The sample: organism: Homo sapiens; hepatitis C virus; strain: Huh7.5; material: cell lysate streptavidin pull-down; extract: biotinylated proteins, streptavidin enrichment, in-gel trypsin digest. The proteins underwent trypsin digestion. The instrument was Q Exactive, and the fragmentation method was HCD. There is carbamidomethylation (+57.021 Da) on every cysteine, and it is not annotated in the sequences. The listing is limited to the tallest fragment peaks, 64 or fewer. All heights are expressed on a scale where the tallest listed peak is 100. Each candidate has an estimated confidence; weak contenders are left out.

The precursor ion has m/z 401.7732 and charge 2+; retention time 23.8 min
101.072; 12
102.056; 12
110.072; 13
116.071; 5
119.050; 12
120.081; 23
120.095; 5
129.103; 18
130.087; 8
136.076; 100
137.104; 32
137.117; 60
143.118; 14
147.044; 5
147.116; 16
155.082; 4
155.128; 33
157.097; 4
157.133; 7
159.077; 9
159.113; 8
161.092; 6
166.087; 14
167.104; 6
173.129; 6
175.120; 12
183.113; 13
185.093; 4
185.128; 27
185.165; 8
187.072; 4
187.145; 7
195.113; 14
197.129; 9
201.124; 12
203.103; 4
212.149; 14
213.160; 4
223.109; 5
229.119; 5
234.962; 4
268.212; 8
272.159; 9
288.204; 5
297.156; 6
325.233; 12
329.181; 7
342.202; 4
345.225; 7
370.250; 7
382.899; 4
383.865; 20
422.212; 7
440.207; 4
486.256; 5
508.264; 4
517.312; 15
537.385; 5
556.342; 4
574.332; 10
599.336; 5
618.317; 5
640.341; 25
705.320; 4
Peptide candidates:
- K[+8.0142]EVIVAK[+8.0142] (prob. 25%)
- none of these (prob. 75%)
Measured neutral mass: 801.532 Da
Matched peaks:
m/z 102.056: immonium E
m/z 137.117: y1-H2O
m/z 155.128: y1
m/z 325.233: y3
m/z 537.385: y5